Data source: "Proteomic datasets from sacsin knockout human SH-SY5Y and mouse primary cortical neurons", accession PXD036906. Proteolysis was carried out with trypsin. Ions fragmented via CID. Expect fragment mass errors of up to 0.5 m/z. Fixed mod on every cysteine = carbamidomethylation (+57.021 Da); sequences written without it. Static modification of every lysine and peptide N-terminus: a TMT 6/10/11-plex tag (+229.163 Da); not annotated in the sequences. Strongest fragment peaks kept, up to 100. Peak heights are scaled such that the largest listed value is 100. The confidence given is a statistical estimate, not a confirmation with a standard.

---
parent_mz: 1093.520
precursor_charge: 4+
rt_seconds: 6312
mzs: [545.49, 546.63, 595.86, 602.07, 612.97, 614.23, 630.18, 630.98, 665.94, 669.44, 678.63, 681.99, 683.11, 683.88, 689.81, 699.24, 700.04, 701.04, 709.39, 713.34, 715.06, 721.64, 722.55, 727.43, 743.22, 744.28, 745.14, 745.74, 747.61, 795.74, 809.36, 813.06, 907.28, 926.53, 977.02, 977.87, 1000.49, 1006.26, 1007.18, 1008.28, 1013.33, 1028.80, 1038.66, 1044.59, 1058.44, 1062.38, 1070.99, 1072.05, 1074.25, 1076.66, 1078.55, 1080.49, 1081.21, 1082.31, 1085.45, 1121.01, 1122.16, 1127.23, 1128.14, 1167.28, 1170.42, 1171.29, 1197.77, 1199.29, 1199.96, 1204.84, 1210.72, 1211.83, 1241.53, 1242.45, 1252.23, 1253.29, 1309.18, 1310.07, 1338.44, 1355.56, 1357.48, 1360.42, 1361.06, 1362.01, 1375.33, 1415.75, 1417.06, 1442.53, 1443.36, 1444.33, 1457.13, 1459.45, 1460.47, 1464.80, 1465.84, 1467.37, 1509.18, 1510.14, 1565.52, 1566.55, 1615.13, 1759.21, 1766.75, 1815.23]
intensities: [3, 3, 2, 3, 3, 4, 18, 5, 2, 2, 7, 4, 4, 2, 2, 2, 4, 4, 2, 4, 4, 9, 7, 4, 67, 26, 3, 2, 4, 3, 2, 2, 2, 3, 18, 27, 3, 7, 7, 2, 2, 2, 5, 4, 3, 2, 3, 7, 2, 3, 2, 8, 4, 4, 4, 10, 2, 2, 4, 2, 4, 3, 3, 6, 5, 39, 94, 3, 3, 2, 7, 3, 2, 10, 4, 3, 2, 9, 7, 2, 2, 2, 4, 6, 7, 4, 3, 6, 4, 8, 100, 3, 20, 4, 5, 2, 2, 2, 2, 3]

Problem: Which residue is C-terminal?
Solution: It is arginine (R).

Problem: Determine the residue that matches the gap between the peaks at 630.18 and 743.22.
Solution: A residue mass of 113.08, that of leucine or isoleucine (L/I), matches the observed gap of 113.04.

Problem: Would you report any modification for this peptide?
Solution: No modification to report.

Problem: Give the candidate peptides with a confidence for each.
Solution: LTWIPGDDNNSPITDYVVQFEEDQFQPGVWHDHSR
ID confidence: 99%
Other possibilities: -

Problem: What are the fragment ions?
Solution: 1121.01 [y18++] | 1360.42 [y22++] | 977.02 [y24+++] | 1509.18 [y25++] | 1565.52 [y26++] | 630.18 [b3+] | 743.22 [b4+] | 1241.53 [b9+] | 1355.56 [b10+] | 1442.53 [b11+] | 721.64 [b11++] | 1310.07 [y33+++ or y21++] | 630.98 [b3+ isotope] | 744.28 [b4+ isotope] | 1242.45 [b9+ isotope] | 1443.36 [b11+ isotope]

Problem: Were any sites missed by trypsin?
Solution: None were missed.

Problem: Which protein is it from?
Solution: Neurofascin (Nfasc, Q810U3), residues 646 to 680.

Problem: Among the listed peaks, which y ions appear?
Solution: y18, y22, y24, y25 and y26.